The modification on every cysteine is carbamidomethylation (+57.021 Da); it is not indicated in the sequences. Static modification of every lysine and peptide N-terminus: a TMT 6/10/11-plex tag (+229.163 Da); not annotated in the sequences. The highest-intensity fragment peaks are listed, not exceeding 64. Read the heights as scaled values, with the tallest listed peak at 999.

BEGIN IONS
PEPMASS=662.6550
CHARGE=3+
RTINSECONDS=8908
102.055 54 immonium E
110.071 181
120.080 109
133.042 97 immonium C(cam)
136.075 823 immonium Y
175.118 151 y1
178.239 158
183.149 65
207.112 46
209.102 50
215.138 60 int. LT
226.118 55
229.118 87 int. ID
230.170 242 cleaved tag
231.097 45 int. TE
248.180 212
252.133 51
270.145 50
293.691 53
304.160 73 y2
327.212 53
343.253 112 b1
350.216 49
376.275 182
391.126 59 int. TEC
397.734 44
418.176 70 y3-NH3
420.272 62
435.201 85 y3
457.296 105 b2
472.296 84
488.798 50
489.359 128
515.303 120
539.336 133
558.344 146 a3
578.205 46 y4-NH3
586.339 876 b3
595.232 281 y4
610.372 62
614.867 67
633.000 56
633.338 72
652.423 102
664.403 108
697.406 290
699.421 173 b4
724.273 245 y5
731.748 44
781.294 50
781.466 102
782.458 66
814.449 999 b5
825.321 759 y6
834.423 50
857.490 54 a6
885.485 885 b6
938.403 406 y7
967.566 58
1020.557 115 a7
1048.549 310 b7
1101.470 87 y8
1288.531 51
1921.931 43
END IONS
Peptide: LNEIDAYLTECMER, very high, 99%
Molecular formula: C81[13C]4H137N20[15N]O29S2 | Error: -0.3 ppm | Intensity explained: 70% | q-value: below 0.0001 | From protein: Ectonucleoside triphosphate diphosphohydrolase 1 (ENTPD1, A0ABI7WXF9) | Position in protein: 152-165 | Organism: Felis catus

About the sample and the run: Sample species: Felis catus. The sample: material: kidney cortex. Digested with trypsin. Instrument for these spectra: Orbitrap Fusion Lumos.